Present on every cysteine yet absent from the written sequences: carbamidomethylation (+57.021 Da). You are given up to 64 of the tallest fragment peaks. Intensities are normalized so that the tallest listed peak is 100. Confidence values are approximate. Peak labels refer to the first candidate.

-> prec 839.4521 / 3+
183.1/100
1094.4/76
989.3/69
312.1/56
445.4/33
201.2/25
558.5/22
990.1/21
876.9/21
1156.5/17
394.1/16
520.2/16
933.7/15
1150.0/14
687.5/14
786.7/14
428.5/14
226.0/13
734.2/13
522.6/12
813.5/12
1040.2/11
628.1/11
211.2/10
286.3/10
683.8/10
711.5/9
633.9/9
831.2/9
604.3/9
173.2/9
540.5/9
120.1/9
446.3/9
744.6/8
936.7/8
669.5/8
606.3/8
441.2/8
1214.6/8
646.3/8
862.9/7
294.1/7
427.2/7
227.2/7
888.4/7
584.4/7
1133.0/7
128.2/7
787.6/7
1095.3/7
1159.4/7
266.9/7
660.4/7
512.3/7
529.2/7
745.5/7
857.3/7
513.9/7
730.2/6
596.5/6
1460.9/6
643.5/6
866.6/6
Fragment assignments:
| m/z | ion |
|---|---|
| 445.4 | y4 |
| 558.5 | y5 |
| 687.5 | y6 |
| 786.7 | y7 |
| 394.1 | y7^2 |
| 933.7 | y8 |
| 876.9 | y16^2 |
| 989.3 | y18^2 |
| 1094.4 | y20^2 |
| 730.2 | y20^3 |
| 201.2 | b2 |
| 540.5 | b5 |
| 669.5 | y6-H2O |
| 1150.0 | y21-H2O^2 |
| 183.1 | b2-H2O |
| 584.4 | b11-H2O^2 |
| 633.9 | b12-H2O^2 |
| 734.2 | b14-H2O^2 |
| 857.3 | b16-H2O^2 |
| 173.2 | a2 |
| 120.1 | imm F |
| 446.3 | y4 isotope |
| 787.6 | y7 isotope |
Peptide call: VTEPLPQPEHGVTVVFVELPNSK
Certainty: 0.99
Not ruled out: -
PTMs: none | Chemical formula: C115H182N28O35 | Calculated monoisotopic mass: 2515.3322 Da | Intensity explained: 55% | Bond coverage: 9 of 22 | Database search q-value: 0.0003 | Residues whose order the peaks leave open: V1-T2, P4-L5, P6-Q7, P8-V15, P20-K23

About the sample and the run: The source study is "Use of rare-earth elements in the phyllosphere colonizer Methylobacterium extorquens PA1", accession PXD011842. Origin (species): Methylorubrum extorquens PA1. Experimental condition: strain: PA1; material: bacterial cells. The digest was prepared with trypsin. Acquisition details: instrument Orbitrap Fusion, fragmentation HCD. Fragments were measured at unit resolution, so match them within 0.5 m/z.